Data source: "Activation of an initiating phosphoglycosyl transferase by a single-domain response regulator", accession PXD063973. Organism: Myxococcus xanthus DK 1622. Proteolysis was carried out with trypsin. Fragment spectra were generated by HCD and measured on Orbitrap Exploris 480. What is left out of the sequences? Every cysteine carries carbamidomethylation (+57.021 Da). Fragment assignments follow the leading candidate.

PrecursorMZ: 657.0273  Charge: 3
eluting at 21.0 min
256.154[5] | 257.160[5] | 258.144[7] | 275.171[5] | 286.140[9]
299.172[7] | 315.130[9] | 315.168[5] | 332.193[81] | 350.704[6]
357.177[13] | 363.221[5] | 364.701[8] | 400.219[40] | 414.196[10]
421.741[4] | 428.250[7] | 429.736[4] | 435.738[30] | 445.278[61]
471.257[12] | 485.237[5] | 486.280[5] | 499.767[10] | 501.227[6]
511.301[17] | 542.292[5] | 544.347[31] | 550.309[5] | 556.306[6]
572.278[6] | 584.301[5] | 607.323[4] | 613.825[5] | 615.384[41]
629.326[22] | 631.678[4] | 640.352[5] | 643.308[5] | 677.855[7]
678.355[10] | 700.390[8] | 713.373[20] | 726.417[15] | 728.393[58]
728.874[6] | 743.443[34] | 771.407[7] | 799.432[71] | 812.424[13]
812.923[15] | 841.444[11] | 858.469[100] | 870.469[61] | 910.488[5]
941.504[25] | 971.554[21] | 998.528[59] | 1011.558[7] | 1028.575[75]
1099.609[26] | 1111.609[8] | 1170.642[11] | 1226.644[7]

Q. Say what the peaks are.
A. 275.171 is y2; 332.193 is y3; 445.278 is y4; 544.347 is y5; 615.384 is y6; 743.443 is y7; 858.469 is y8; 429.736 is y8++; 971.554 is y9; 486.280 is y9++; 1028.575 is y10; 1099.609 is y11; 550.309 is y11++; 1170.642 is y12; 428.250 is b4; 258.144 is b5++; 629.326 is b7; 315.168 is b7++; 728.393 is b8; 364.701 is b8++; 799.432 is b9; 400.219 is b9++; 870.469 is b10; 435.738 is b10++; 941.504 is b11; 471.257 is b11++; 998.528 is b12; 499.767 is b12++; 1111.609 is b13; 556.306 is b13++; 1226.644 is b14; 613.825 is b14++; 677.855 is b15++; 713.373 is b16++; 257.160 is y2-H2O; 726.417 is y7-NH3; 841.444 is y8-NH3; 1011.558 is y10-NH3; 286.140 is int. GLD; 299.172 is int. QAV; 315.130 is int. DQA; 357.177 is int. LDQ; 414.196 is int. GLDQ; 678.355 is b15++ 13C

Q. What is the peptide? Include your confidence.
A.
1. KVAESGGVAAAGLDQAVIGQK, probability 99%